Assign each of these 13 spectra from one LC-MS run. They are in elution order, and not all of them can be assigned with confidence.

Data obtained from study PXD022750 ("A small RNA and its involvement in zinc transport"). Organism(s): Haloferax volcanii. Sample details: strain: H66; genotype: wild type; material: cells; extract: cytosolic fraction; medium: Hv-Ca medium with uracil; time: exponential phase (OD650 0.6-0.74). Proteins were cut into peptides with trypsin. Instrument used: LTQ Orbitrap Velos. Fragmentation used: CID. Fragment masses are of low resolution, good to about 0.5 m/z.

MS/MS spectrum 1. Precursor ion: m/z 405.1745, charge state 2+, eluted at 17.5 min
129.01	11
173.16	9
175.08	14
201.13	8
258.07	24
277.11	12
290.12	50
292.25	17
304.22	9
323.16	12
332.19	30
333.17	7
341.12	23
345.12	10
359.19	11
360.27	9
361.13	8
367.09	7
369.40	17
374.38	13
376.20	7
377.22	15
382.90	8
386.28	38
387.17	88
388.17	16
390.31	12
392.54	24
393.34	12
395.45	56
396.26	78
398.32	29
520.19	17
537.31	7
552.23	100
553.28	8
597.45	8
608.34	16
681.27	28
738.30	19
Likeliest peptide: AGEFDDR
Certainty: 98%
Theoretical neutral mass: 808.3351 Da; Protein match: A-type ATP synthase subunit C (atpC, Q48330)
Ion assignments:
175.08,y1
290.12,y2
552.23,y4
681.27,y5
341.12,y5(2+)
738.30,y6
129.01,b2
258.07,b3
520.19,b5
387.17,b4-18 or y3-18
396.26,parent-18(2+)
553.28,y4 M+1

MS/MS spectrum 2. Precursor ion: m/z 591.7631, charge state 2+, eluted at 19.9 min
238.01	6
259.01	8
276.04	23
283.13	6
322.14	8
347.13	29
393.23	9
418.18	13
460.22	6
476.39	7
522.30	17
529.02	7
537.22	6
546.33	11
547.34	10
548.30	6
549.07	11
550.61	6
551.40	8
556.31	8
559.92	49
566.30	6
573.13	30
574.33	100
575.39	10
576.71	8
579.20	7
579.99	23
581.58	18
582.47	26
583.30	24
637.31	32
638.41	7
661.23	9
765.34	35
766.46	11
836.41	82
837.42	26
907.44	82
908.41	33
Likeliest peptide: M(ox)QAAQDEAFR
Certainty: 99%
Theoretical neutral mass: 1181.5135 Da
Ion assignments:
322.14,y2
393.23,y3
522.30,y4
637.31,y5
765.34,y6
836.41,y7
907.44,y8
276.04,b2
347.13,b3
418.18,b4
546.33,b5
661.23,b6
259.01,b2-17
638.41,y5 M+1
766.46,y6 M+1
837.42,y7 M+1
908.41,y8 M+1

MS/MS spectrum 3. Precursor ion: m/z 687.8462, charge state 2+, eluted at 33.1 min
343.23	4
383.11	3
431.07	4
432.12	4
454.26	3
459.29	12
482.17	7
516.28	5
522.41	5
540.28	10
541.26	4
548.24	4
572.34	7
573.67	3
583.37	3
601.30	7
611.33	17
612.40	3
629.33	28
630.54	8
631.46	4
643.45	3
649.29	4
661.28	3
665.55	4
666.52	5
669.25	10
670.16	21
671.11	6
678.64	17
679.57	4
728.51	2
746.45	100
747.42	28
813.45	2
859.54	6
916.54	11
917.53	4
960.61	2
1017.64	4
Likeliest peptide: LDETGLPTGSGATR
Certainty: 99%
Theoretical neutral mass: 1373.6787 Da
Ion assignments:
548.24,y6
649.29,y7
746.45,y8
859.54,y9
916.54,y10
1017.64,y11
459.29,b4
516.28,b5
629.33,b6
728.51,y8-18
611.33,b6-18
601.30,a6
678.64,parent-18(2+)
612.40,b6-18 M+1
747.42,y8 M+1
917.53,y10 M+1

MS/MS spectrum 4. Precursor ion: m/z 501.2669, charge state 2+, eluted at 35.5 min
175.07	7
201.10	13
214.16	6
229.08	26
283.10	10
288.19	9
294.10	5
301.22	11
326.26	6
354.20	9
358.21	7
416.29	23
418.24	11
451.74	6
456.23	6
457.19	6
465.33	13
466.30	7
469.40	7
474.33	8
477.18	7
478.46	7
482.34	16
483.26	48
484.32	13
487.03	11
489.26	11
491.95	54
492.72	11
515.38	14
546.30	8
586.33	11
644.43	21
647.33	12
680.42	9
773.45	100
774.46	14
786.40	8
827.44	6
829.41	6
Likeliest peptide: VEEEVQIR
Certainty: 99%
Theoretical neutral mass: 1000.5189 Da; Protein match: Large ribosomal subunit protein uL16 (rpl10e, A0A558GA80)
Ion assignments:
175.07,y1
288.19,y2
416.29,y3
515.38,y4
644.43,y5
773.45,y6
451.74,y7(2+)
229.08,b2
358.21,b3
586.33,b5
827.44,b7
201.10,a2
491.95,parent-18(2+)
774.46,y6 M+1

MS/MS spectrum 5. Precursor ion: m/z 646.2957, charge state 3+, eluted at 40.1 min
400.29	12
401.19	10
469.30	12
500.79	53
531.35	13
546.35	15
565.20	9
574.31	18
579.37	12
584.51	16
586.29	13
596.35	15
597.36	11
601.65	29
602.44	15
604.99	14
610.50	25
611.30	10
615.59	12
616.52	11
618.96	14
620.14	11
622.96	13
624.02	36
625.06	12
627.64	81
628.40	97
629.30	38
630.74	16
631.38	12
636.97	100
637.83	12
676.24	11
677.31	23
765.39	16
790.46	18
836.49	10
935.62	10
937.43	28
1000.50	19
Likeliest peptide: AEM(ox)SEILM(ox)PNDTNNLGR
Certainty: 60%
Competing matches: anything else - 40%
Ion assignments:
1000.50,y9
500.79,y9(2+)
574.31,y10(2+)
630.74,y11(2+)
677.31,b6
790.46,b7
937.43,b8
469.30,b8(2+)

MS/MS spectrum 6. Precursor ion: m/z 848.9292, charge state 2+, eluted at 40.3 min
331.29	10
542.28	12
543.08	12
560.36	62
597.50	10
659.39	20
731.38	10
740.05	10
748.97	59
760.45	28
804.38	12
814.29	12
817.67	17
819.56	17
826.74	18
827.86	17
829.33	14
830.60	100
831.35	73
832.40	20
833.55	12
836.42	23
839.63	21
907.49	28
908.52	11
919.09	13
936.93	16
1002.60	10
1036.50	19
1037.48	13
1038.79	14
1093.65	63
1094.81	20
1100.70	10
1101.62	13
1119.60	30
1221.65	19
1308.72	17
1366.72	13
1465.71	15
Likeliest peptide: TVSTSQGEFTVTQVGR
Certainty: 99%
Theoretical neutral mass: 1695.8428 Da
Ion assignments:
331.29,y3
560.36,y5
659.39,y6
760.45,y7
907.49,y8
1036.50,y9
1093.65,y10
1221.65,y11
1308.72,y12
748.97,y14(2+)
1366.72,b13
1465.71,b14
542.28,y5-18
740.05,y14-18(2+)
1119.60,b11-18
908.52,y8 M+1
1037.48,y9 M+1
1094.81,y10 M+1

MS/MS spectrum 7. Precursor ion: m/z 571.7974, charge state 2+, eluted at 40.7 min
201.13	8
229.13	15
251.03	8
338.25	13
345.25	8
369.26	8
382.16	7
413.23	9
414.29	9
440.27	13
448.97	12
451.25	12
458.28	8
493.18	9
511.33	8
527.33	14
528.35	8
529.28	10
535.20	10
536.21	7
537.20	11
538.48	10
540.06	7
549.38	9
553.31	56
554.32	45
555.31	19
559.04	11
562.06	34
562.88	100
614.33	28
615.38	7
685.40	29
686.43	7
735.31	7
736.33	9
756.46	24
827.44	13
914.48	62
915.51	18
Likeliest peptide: VESAAAYLYR
Certainty: 99%
Theoretical neutral mass: 1141.5768 Da
Ion assignments:
338.25,y2
451.25,y3
614.33,y4
685.40,y5
756.46,y6
827.44,y7
914.48,y8
229.13,b2
458.28,b5
529.28,b6
369.26,b4-18
440.27,b5-18
511.33,b6-18
201.13,a2
562.88,parent-18(2+)
615.38,y4 M+1
686.43,y5 M+1
915.51,y8 M+1

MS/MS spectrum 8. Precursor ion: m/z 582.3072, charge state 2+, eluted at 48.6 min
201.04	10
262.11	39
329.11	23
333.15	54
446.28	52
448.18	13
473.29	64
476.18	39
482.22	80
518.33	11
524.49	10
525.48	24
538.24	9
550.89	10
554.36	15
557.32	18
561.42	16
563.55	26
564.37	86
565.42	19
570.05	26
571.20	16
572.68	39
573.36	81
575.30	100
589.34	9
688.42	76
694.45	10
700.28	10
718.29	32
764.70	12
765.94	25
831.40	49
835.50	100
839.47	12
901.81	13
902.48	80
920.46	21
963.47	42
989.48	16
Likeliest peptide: AEQFIELASR
Certainty: 99%
Theoretical neutral mass: 1162.5982 Da; Protein match: Archaemetzincin (amzA, A0A6C0UPD5)
Ion assignments:
262.11,y2
333.15,y3
446.28,y4
575.30,y5
688.42,y6
835.50,y7
963.47,y8
482.22,y8(2+)
201.04,b2
329.11,b3
476.18,b4
589.34,b5
718.29,b6
831.40,b7
902.48,b8
989.48,b9
557.32,y5-18
700.28,b6-18
448.18,a4
573.36,parent-18(2+)

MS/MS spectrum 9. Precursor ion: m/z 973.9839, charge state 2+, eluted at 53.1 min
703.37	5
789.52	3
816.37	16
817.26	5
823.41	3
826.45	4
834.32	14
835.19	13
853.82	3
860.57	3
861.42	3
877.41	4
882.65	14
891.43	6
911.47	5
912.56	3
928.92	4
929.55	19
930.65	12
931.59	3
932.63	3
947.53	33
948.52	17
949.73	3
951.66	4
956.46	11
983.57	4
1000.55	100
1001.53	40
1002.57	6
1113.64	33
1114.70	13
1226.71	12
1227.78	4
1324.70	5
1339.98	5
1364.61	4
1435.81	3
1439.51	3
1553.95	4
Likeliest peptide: TEM(ox)TELLLPNDTNNLGR
Certainty: 90%
Theoretical neutral mass: 1945.9415 Da
Ion assignments:
789.52,y7
1000.55,y9
1113.64,y10
1226.71,y11
834.32,b7
947.53,b8
983.57,y9-17
703.37,b6-18
816.37,b7-18
929.55,b8-18
817.26,b7-18 M+1
930.65,b8-18 M+1
948.52,b8 M+1
1001.53,y9 M+1
1114.70,y10 M+1
1227.78,y11 M+1

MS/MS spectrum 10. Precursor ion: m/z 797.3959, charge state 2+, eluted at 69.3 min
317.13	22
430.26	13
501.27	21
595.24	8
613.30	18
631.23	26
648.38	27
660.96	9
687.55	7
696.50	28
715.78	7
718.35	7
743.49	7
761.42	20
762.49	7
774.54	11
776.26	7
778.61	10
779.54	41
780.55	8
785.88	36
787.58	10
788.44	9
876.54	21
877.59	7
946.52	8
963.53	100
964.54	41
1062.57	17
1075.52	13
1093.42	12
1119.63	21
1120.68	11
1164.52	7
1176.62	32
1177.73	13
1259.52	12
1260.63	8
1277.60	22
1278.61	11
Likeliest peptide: SDAGSGGVSDLFAIAAR
Certainty: 99%
Theoretical neutral mass: 1592.7794 Da
Ion assignments:
317.13,y3
430.26,y4
501.27,y5
648.38,y6
761.42,y7
876.54,y8
963.53,y9
1062.57,y10
1119.63,y11
1176.62,y12
660.96,y14(2+)
696.50,y15(2+)
631.23,b8
718.35,b9
1093.42,b12
1164.52,b13
1277.60,b14
743.49,y7-18
687.55,y15-18(2+)
613.30,b8-18
1075.52,b12-18
1259.52,b14-18
762.49,y7 M+1
877.59,y8 M+1
964.54,y9 M+1
1120.68,y11 M+1
1177.73,y12 M+1
1260.63,b14-18 M+1
1278.61,b14 M+1

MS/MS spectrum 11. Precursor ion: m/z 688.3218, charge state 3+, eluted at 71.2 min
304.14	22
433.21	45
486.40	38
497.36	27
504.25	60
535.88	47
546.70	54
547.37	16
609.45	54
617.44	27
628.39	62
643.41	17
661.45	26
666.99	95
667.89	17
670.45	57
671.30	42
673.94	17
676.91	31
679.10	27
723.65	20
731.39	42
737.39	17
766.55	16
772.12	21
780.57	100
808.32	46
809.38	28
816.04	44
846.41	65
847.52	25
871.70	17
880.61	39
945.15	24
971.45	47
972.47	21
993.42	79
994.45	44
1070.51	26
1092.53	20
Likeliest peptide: GKSGFEFAYVMDNLAEER
Certainty: 90%
Theoretical neutral mass: 2061.9466 Da; Protein match: Elongation factor 1-alpha (tef1a2, D4GWR0)
Ion assignments:
304.14,y2
433.21,y3
504.25,y4
617.44,y5
731.39,y6
846.41,y7
609.45,b11(2+)
666.99,b12(2+)
723.65,b13(2+)
780.57,b14(2+)
816.04,b15(2+)
880.61,b16(2+)
945.15,b17(2+)
871.70,b16-18(2+)
847.52,y7 M+1

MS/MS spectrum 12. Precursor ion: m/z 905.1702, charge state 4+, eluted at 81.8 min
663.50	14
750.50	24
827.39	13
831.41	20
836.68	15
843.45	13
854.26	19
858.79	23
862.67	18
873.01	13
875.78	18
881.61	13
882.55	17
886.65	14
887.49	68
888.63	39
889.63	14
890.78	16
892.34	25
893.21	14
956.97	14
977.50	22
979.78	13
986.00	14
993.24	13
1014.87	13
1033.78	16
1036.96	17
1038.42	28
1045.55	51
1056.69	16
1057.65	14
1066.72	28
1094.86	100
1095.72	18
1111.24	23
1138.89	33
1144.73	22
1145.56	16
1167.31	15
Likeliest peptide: IGVIDASDADVGGDGSVDDSLTTSEFTSGVSSSNSIR
Certainty: 85%
Competing matches: anything else - 15%
Theoretical neutral mass: 3616.6500 Da
Ion assignments:
663.50,y6
750.50,y7
1094.86,y11
1045.55,y20(2+)
1138.89,y22(2+)
1167.31,y23(2+)
1056.69,b11
1095.72,y11 M+1

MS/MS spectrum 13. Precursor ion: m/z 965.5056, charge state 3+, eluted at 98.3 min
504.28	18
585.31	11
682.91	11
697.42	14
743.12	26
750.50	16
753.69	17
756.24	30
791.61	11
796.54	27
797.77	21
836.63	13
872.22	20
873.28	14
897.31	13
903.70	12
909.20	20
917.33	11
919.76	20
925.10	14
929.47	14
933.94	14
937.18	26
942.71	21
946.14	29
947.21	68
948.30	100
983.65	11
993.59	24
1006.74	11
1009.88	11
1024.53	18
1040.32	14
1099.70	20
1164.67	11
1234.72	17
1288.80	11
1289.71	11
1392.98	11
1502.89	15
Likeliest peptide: LPVVNDEGRLEGILTTYDLVEFM(ox)VR
Certainty: 90%
Theoretical neutral mass: 2893.4895 Da
Ion assignments:
697.42,y5
796.54,y6
1024.53,y8
1288.80,y10
1502.89,y12
791.61,y20(3+)
1392.98,b13
753.69,b14(2+)
993.59,b18(2+)
1099.70,b20(2+)
743.12,y12-18(2+)
1234.72,y21-18(2+)
750.50,b7-17
1289.71,y10 M+1